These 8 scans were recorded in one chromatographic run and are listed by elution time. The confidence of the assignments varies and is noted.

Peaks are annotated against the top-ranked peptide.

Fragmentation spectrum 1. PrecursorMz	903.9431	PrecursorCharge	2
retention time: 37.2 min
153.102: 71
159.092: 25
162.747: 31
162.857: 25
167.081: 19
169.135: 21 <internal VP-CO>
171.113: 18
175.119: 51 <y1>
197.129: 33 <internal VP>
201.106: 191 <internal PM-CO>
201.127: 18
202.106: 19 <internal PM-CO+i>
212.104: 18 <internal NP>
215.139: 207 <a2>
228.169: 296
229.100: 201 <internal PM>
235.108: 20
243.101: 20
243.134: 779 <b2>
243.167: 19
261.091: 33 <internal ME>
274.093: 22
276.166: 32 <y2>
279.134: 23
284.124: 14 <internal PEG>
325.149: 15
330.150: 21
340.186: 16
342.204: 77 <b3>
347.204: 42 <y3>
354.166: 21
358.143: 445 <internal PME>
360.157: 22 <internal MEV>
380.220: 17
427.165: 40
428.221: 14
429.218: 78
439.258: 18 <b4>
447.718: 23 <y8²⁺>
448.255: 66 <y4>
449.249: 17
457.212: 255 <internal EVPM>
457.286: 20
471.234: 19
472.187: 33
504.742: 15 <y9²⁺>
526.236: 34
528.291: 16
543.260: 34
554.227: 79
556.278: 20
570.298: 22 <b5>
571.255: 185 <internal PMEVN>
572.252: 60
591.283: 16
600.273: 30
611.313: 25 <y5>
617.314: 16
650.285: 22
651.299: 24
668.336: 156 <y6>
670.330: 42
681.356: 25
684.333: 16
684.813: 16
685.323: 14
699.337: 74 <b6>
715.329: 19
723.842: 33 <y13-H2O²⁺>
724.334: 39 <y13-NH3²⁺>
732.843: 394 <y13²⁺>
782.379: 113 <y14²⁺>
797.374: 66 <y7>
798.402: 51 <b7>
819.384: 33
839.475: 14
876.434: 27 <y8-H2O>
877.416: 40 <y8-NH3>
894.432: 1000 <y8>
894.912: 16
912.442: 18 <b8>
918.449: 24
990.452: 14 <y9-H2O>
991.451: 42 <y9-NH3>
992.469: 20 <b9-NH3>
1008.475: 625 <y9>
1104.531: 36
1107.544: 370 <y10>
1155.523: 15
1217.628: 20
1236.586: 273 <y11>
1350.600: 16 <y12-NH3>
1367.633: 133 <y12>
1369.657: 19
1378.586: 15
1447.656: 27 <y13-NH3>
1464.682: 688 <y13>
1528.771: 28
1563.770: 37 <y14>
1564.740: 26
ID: LEVPMEVNPEGYTATR selected as M+1
Est. probability: 99%
Other contenders: none
Formula: C78H124N20O27S | Explained intensity: 81% | Bond coverage: 14 of 15 | Organism: Equus caballus | Measured neutral mass: 1805.872 Da (M+1 peak) | Residues whose order the peaks leave open: L1-E2

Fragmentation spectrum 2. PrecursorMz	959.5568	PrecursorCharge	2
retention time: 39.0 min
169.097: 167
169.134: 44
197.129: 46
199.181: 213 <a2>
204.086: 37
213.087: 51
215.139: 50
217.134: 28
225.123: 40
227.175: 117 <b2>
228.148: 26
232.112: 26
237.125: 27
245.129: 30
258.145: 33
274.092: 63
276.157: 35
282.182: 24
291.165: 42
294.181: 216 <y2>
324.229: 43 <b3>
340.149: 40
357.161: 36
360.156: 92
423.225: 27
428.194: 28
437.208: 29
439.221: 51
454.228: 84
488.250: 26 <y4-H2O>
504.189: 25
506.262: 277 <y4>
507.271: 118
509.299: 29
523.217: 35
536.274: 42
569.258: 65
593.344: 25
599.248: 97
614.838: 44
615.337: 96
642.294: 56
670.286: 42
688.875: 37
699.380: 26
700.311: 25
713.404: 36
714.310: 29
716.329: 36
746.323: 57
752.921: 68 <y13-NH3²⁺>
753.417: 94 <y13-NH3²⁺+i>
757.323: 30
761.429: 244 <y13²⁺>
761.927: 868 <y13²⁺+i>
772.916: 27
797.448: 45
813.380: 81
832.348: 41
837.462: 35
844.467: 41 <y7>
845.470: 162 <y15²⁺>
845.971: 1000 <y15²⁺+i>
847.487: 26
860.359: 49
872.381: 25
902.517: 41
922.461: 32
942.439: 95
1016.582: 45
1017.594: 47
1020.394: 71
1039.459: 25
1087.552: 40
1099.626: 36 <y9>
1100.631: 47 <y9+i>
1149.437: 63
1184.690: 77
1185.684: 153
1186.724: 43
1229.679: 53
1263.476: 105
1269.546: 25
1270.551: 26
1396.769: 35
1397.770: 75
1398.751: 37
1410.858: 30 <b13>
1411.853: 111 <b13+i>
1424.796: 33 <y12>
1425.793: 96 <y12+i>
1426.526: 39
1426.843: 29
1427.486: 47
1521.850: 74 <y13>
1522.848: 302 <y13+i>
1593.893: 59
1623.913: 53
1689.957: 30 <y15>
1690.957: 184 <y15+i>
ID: LIPAPPLDRVPLQPDFK selected as M+2
Est. probability: 95%
Other contenders: LIPAPPLDRVPLQ[+0.9840]PDFK selected as M+1 5%
Formula: C91H146N22O23 | Explained intensity: 53% | Bond coverage: 8 of 16 | Organism: Equus caballus | Measured neutral mass: 1917.099 Da (M+2 peak) | Residues whose order the peaks leave open: P6-D8, R9-V10, P11-Q13, P14-D15, F16-K17

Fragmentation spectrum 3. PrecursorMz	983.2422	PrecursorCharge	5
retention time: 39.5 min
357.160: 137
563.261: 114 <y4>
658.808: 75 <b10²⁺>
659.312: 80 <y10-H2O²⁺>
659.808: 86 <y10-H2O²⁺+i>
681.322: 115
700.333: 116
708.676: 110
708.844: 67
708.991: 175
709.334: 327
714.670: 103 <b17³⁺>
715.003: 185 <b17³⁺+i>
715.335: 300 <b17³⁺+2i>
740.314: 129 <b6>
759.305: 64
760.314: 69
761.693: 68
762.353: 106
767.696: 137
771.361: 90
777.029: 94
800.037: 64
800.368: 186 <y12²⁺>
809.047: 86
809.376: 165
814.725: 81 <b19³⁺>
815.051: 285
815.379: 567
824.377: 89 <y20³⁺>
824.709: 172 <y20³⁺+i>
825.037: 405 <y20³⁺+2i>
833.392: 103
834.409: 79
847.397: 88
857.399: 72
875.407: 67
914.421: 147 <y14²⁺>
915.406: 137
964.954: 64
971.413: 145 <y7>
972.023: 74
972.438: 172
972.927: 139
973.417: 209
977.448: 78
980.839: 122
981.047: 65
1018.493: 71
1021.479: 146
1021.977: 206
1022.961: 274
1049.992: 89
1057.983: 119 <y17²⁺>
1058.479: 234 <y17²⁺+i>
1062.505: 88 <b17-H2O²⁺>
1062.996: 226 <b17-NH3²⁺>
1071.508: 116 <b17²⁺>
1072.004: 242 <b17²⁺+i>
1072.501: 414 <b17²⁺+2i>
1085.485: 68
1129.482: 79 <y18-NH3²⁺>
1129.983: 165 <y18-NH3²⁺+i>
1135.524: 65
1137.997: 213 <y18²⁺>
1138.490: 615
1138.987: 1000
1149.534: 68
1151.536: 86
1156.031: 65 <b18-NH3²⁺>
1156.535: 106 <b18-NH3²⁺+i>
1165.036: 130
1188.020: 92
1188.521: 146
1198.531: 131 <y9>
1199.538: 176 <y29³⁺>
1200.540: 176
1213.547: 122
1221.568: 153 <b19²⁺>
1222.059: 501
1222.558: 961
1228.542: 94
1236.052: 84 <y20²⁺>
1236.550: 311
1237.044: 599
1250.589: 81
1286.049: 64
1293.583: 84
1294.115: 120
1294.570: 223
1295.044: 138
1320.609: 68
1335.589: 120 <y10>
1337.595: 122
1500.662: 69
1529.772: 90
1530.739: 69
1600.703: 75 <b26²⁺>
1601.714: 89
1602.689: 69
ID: RPPNC[+57.0215]DIYK[+57.0215]DVLHC[+57.0215]TNTWNPVC[+57.0215]ATDDITYHNIC[+57.0215]TFC[+57.0215]QQK
Est. probability: 35%
Other contenders: none
Measured neutral mass: 4911.175 Da

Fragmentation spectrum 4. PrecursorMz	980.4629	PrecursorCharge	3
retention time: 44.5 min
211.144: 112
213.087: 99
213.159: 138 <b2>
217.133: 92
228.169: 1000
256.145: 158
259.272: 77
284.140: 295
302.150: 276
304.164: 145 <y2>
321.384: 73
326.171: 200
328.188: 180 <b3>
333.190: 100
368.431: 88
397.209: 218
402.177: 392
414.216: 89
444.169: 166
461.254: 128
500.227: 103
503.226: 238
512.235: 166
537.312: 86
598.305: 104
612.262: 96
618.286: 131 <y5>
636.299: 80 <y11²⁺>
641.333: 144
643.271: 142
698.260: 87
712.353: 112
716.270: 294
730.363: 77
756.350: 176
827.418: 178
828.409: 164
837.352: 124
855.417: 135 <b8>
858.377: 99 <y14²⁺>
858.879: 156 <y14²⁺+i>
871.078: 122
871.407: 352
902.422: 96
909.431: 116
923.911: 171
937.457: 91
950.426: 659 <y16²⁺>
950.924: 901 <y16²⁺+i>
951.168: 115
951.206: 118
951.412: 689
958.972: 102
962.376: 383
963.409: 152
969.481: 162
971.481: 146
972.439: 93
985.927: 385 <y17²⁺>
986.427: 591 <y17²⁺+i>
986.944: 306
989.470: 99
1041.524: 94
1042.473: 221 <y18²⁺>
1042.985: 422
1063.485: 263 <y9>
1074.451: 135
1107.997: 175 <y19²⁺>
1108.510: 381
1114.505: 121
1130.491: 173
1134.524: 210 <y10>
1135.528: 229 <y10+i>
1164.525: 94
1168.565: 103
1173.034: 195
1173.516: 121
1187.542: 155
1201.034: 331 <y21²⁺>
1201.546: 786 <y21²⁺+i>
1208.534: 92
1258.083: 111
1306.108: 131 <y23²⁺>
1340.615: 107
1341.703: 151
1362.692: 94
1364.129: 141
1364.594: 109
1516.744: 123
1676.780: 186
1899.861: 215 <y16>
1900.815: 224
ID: LVDPLGEMLAPSWEEHATC[+57.0215]LANAEER selected as M+1
Est. probability: 99%
Other contenders: none
Formula: C126H196N34O43S2 | Explained intensity: 33% | Bond coverage: 13 of 25 | Organism: Equus caballus | Measured neutral mass: 2938.367 Da (M+1 peak) | Residues whose order the peaks leave open: L1-V2, P4-L5, G6-E7, P11-S12, W13-E15, T18-A21, N22-E24, E25-R26

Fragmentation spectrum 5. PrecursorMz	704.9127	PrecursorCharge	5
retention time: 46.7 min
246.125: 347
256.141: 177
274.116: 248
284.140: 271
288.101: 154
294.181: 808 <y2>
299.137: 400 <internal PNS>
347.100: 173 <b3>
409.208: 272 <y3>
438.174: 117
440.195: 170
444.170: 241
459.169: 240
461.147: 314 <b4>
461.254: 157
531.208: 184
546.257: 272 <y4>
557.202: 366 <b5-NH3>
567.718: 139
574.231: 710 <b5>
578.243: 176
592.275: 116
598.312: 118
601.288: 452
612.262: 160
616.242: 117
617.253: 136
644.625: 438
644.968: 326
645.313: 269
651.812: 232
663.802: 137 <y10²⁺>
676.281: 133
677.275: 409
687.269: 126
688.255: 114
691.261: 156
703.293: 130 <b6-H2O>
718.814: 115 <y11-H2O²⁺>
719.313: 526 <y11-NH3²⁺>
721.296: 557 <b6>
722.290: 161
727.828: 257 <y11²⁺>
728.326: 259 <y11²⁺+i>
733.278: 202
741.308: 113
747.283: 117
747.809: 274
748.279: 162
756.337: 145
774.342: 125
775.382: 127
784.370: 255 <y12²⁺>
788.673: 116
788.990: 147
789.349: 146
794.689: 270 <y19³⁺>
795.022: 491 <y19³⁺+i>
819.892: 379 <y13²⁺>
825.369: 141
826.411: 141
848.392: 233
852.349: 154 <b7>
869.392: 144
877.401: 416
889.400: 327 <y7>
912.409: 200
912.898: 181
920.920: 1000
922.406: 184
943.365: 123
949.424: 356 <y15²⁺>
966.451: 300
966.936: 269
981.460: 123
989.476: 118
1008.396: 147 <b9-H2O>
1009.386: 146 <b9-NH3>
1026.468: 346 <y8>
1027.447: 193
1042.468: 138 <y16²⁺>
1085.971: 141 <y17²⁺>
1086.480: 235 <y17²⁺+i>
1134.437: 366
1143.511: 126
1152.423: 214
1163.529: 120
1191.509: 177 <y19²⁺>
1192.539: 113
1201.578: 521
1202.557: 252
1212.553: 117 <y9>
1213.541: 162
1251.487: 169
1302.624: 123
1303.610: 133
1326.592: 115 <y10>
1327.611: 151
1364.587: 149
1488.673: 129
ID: C[+57.0215]GENLFMSSIPNSWSD[+57.0215]AIQNWHDEVHDFK
Est. probability: 45%
Other contenders: none
Measured neutral mass: 3519.527 Da

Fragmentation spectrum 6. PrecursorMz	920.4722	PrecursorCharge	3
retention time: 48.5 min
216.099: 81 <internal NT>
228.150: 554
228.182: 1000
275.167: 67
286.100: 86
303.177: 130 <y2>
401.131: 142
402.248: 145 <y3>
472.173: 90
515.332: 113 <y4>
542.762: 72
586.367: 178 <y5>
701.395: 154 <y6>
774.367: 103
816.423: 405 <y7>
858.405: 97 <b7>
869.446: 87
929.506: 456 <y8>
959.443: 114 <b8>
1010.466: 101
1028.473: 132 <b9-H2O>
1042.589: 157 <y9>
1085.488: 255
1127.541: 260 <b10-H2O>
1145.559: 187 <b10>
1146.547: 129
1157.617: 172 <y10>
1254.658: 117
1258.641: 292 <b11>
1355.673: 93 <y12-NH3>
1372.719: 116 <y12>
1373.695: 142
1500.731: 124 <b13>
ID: EDIYSHLTSVIQNTDILDDAIVQR selected as M+1
Est. probability: 98%
Other contenders: none
Formula: C119H192N32O43 | Explained intensity: 54% | Bond coverage: 15 of 23 | Organism: Equus caballus | Measured neutral mass: 2758.395 Da (M+1 peak) | Residues whose order the peaks leave open: E1-L7, S9-V10, Q23-R24

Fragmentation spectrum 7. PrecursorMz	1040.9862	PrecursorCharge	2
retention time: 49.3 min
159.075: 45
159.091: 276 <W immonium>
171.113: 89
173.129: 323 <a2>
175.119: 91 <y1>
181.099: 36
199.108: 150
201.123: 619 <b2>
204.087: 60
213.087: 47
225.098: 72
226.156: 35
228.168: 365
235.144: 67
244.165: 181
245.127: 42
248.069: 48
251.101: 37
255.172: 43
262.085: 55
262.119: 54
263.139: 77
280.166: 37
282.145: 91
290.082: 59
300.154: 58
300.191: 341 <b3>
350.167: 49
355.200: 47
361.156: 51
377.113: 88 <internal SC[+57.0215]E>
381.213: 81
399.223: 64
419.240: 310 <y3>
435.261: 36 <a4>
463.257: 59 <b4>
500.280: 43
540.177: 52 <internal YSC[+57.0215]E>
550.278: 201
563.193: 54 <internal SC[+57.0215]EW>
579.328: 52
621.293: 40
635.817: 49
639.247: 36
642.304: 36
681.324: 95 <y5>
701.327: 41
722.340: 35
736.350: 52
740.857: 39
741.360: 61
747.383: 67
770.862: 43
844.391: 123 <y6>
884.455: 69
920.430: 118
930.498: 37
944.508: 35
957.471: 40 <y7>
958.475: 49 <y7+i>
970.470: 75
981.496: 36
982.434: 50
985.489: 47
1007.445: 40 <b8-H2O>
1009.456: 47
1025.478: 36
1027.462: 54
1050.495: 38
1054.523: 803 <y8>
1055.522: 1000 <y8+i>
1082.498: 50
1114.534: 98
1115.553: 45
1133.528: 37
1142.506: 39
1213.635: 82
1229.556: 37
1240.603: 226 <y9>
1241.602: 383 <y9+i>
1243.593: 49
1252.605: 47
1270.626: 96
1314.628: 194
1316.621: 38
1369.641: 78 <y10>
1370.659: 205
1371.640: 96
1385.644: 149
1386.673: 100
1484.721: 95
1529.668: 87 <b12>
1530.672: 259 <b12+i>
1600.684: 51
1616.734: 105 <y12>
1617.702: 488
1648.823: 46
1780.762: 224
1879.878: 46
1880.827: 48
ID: SIVYSC[+57.0215]EWPLYMMPFR selected as M+2
Est. probability: 99%
Other contenders: none
Formula: C97H139N21O24S3 | Explained intensity: 49% | Bond coverage: 12 of 15 | Organism: Equus caballus | Measured neutral mass: 2079.958 Da (M+2 peak) | Residues whose order the peaks leave open: S1-I2, S5-C6, P14-F15

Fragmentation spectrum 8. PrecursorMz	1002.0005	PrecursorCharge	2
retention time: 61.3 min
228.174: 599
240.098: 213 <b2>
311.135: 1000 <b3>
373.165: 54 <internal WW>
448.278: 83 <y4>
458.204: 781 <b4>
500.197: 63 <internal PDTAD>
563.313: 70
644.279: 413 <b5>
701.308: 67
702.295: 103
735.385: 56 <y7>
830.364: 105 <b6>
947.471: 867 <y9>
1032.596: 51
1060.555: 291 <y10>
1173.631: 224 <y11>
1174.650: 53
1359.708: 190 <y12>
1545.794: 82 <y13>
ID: [+27.9949]-NPAFWWLIPDTADTTVK
Est. probability: 90%
Other contenders: none
Formula: C95H135N21O27 | Explained intensity: 82% | Bond coverage: 9 of 16 | Organism: Equus caballus | Measured neutral mass: 2001.986 Da | Residues whose order the peaks leave open: N1-P2, P9-D10, T11-D13, T14-K17

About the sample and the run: Source species: Equus caballus. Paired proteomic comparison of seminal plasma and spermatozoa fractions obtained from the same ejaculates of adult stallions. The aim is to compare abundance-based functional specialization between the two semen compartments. The sample: material: seminal plasma. The protease here was trypsin. How were the spectra acquired? On Q Exactive HF, using HCD.